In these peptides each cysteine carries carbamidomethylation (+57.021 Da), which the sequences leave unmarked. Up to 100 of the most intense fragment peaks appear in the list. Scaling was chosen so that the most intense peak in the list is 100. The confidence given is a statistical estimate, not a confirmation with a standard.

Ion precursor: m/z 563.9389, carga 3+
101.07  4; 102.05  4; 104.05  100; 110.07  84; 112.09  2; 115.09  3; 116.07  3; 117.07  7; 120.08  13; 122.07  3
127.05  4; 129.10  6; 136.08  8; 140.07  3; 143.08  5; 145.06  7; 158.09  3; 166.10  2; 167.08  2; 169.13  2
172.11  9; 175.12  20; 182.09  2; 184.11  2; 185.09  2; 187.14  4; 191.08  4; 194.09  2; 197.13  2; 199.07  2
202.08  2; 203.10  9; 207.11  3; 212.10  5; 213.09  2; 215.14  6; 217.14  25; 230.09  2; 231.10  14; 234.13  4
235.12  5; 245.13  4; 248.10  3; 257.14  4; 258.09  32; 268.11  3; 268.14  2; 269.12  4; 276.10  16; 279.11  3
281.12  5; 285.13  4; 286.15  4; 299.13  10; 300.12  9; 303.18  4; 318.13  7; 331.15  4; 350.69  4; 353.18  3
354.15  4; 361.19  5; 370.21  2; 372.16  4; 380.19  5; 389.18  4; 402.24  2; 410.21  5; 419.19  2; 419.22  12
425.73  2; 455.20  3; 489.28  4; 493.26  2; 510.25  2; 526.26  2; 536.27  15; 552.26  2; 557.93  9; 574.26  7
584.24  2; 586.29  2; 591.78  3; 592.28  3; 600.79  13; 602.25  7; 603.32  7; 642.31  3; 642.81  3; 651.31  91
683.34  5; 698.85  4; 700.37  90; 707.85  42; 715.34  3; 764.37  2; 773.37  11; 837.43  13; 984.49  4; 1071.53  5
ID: GSMITESFHPNSVQR
Estimated probability: 99%
Could also be: none in contention
Mods: none
Elemental formula: C71H112N22O24S
Bond coverage: 13 of 14
Source protein: Prion-like-, putative (Bma-ketn-1, A0A4E9FQM8)
Taxon: Brugia malayi
Measured neutral mass: 1688.795 Da
Annotation: 101.07 -> immonium Q, 102.05 -> immonium E, 104.05 -> immonium M, 110.07 -> immonium H, 112.09 -> immonium R-NH3, 117.07 -> a(2), 120.08 -> immonium F, 127.05 -> b(2)-H2O, 145.06 -> b(2), 158.09 -> y(1)-NH3, 175.12 -> y(1), 184.11 -> internal PN-CO, 187.14 -> internal IT-CO, 197.13 -> internal IT-H2O, 202.08 -> internal NS, 203.10 -> internal TE-CO, 212.10 -> internal PN, 213.09 -> internal TE-H2O, 215.14 -> internal IT, 217.14 -> internal MI-CO, 231.10 -> internal TE, 235.12 -> internal HP, 245.13 -> internal MI, 248.10 -> a(3), 257.14 -> internal FH-CO, 258.09 -> b(3)-H2O, 276.10 -> b(3), 281.12 -> internal PNS-H2O, 285.13 -> internal FH, 286.15 -> y(2)-NH3, 299.13 -> internal PNS, 300.12 -> internal TES-H2O, 303.18 -> y(2), 318.13 -> internal TES, 350.69 -> y(6)^2, 354.15 -> internal SFH-H2O, 361.19 -> a(4), 372.16 -> internal SFH, 389.18 -> b(4), 402.24 -> y(3), 410.21 -> y(7)-H2O^2, 419.22 -> y(7)^2, 489.28 -> y(4), 526.26 -> internal PNSVQ, 536.27 -> y(9)^2, 557.93 -> precursor-H2O^3, 586.29 -> y(5)-NH3, 591.78 -> y(10)-H2O^2, 592.28 -> y(10)-H2O^2+i, 600.79 -> y(10)^2, 603.32 -> y(5), 642.31 -> y(11)-H2O^2, 642.81 -> y(11)-H2O^2+i, 651.31 -> y(11)^2, 683.34 -> y(6)-NH3, 698.85 -> y(12)-H2O^2, 700.37 -> y(6), 707.85 -> y(12)^2, 764.37 -> y(13)-H2O^2, 773.37 -> y(13)^2, 837.43 -> y(7), 984.49 -> y(8), 1071.53 -> y(9)

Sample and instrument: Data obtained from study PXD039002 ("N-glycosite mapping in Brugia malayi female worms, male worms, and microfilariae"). Biological source: Brugia malayi. Conditions of this sample: material: whole worms; time: adult male; treatment: PNGase F deglycosylation in 18O water; extract: total tryptic peptides (no enrichment). enzyme=trypsin. Instrument = Q Exactive.